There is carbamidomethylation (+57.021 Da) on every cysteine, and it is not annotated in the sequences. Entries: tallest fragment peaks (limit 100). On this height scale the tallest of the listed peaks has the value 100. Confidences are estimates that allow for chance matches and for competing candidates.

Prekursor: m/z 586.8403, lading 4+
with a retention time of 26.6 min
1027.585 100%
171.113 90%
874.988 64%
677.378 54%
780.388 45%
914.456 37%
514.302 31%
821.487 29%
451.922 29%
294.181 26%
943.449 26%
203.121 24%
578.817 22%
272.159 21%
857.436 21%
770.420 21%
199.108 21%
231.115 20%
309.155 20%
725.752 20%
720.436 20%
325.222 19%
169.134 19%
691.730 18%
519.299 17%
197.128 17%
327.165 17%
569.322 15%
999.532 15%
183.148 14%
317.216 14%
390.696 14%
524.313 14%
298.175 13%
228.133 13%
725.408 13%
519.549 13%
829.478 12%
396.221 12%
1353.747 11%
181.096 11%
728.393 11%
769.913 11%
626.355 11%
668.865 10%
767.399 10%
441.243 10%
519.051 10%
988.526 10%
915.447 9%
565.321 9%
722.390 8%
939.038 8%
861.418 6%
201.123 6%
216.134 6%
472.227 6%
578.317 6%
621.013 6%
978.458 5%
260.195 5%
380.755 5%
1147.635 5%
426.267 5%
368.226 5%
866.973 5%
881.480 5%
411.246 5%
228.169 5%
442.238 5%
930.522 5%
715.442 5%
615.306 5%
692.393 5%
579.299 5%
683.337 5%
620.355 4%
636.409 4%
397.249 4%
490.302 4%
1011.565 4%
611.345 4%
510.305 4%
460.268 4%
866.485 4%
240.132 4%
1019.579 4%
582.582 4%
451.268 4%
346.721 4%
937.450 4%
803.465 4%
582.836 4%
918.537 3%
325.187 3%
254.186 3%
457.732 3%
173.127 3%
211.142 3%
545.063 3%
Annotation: y2 +FK = 294.181, y3²⁺ +V = 197.128, y4 +P = 490.302, y6 +KP = 715.442, y7 +N = 829.478, y9 +PT = 1027.585, y9²⁺ = 514.302, y12 +PTQ = 1353.747, y12²⁺ = 677.378, y12³⁺ = 451.922, y15²⁺ +GGA = 769.913, y17²⁺ +PI = 874.988, y18²⁺ +K = 939.038, y18³⁺ = 626.355, y20³⁺ +PV = 691.730, y20⁴⁺ = 519.051, y21³⁺ +T = 725.408, b2 +AV = 171.113, b3 +T = 272.159, y10-H2O²⁺ = 569.322, y12-NH3²⁺ = 668.865, y17-NH3²⁺ = 866.485, y18-NH3²⁺ = 930.522, parent-NH3⁴⁺ = 582.582, int(VT-CO) = 173.127, int(TP-H2O) = 181.096, int(PI-CO) = 183.148, int(TP) = 199.108, int(VT) = 201.123, int(PI) = 211.142, int(IGG) = 228.133, int(VK) = 228.169, int(VTP) = 298.175, int(PTQ-H2O) = 309.155, int(PIGG) = 325.187, int(PVK) = 325.222, int(PTQ) = 327.165, int(PIGGA) = 396.221, int(TPVK) = 426.267, int(PTNK) = 441.243, y20⁴⁺ 13C = 519.299, y20⁴⁺ 13C2 = 519.549, parent-NH3⁴⁺ 13C = 582.836
Putative IDs:
1. AVTPVKPIGGAPTQPTNKPPVFK [firm, 99%]
Calculated monoisotopic mass: 2343.3315 Da
Precursor mass error: +0.3 ppm
Backbone bonds with an ion: 12 of 22
Protein: Adenylyl cyclase-associated protein (NEZAVI_LOCUS9185, A0A9P0HDI7)
Residues: 245-267
Organism: Nezara viridula
Order not fixed by the main ion series: A1-V2, P4-V5, P7-I8, G9-A11, P12-Q14, P15-T16, K18-P19, F22-K23

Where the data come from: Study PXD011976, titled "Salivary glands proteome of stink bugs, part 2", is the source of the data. Organism(s): Nezara viridula. Conditions of this sample: material: salivary glands; sex and stage: mature female; extract: soluble protein extract, trypsin digest. Proteins were subjected to digestion with trypsin. Instrument used: Q Exactive Plus.